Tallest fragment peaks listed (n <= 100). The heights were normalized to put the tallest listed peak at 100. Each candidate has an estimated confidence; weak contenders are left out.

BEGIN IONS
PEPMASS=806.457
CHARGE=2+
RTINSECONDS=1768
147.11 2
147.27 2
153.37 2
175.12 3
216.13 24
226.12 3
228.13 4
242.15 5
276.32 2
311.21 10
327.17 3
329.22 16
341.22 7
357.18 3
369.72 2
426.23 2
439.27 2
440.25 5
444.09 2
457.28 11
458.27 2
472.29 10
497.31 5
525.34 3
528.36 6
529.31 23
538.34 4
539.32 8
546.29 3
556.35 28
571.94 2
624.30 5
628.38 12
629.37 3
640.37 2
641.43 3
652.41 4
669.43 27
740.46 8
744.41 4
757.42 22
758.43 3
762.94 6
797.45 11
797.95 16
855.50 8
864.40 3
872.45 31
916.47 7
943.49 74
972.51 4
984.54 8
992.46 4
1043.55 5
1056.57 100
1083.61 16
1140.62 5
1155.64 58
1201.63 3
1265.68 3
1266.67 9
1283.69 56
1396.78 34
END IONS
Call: SKIQVIADEVGPSLR (confidence 99%)
Calculated mass: 1610.8992 Da; Source protein: Single-stranded DNA-binding protein (ssb, A0A0D8FW67); Taxon: Ferrimicrobium acidiphilum; Precursor neutral mass: 1610.899 Da
Interpreted peaks: y1 = 175.12 | b2 = 216.13 | int QV = 228.13 | int IQ = 242.15 | b3-H2O = 311.21 | b3 = 329.22 | int IQV = 341.22 | b4-H2O = 439.27 | b4-NH3 = 440.25 | b4 = 457.28 | y4 = 472.29 | y5 = 529.31 | b5-H2O = 538.34 | b5-NH3 = 539.32 | b5 = 556.35 | y6 = 628.38 | a6 = 641.43 | b6-NH3 = 652.41 | b6 = 669.43 | b7 = 740.46 | y7 = 757.42 | y14 2+ = 762.94 | p-H2O 2+ = 797.45 | p-NH3 2+ = 797.95 | b8 = 855.50 | y8 = 872.45 | y9 = 943.49 | b9 = 984.54 | y10 = 1056.57 | b10 = 1083.61 | b11 = 1140.62 | y11 = 1155.64 | y12-H2O = 1265.68 | y12-NH3 = 1266.67 | y12 = 1283.69 | y13 = 1396.78

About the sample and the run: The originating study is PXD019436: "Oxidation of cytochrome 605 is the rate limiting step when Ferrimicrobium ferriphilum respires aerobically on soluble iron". In terms of species, the sample is from Ferrimicrobium acidiphilum DSM 19497. Experimental condition: strain: DSM 19497; material: cells. Protease: trypsin. Setup: Orbitrap Fusion, HCD.